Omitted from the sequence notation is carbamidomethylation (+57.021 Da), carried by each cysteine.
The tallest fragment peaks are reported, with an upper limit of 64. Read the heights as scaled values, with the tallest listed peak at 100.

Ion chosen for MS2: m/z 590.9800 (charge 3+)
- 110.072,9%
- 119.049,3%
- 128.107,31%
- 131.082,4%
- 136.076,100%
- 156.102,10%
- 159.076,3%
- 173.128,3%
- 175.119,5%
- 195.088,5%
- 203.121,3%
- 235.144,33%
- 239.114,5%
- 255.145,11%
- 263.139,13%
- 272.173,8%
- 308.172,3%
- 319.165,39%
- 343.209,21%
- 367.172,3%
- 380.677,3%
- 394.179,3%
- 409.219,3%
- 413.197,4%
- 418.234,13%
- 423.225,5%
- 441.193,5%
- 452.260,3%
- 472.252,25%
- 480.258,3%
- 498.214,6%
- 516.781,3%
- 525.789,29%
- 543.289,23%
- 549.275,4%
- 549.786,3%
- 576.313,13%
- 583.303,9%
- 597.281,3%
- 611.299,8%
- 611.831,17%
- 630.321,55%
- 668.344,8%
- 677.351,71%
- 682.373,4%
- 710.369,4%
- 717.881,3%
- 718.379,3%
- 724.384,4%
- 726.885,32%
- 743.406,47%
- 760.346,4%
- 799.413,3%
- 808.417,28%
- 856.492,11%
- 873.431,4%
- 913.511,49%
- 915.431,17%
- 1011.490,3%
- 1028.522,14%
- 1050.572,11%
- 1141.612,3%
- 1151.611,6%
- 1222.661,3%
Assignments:
y1 +R 175.119
y2 +P 272.173
y3 +A 343.209
y4 +E 472.252
y5 +A 543.289
y6 +S 630.321
y7 +L 743.406
y8 +I 856.492
y9 +G 913.511
y10 +H 1050.572
y10++ 525.789
y11 +T 1151.611
y11++ 576.313
y12 +A 1222.661
y12++ 611.831
y13++ +M 677.351
y14++ +V 726.885
y15++ +Y 808.417
b1 +[Acetyl]-I 156.102
b2 +Y 319.165
b3 +V 418.234
b4 +M 549.275
b9 1028.522
b10 +L 1141.612
y2-NH3 255.145
y10-H2O++ 516.781
y13-H2O++ 668.344
y14-H2O++ 717.881
y14-NH3++ 718.379
y15-H2O++ 799.413
a1 128.107
SA-CO internal 131.082
SA internal 159.076
HG internal 195.088
YV-CO internal 235.144
TH internal 239.114
YV internal 263.139
HGI internal 308.172
ATHG internal 367.172
YVM internal 394.179
THGI internal 409.219
MATH internal 441.193
immonium H 110.072
immonium Y 136.076
Plausible peptides:
1) [Acetyl]-IYVMATHGILSAEAPR	99%
Formula: C79H127N21O23S | Protein: Phosphoribosyl pyrophosphate synthase-associated protein 1 (PRPSAP1, Q14558) | Protein's organism: Homo sapiens | Measured neutral mass: 1769.918 Da

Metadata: The sample was obtained from Homo sapiens. The proteins were cleaved with trypsin. Peptide fragmentation: HCD.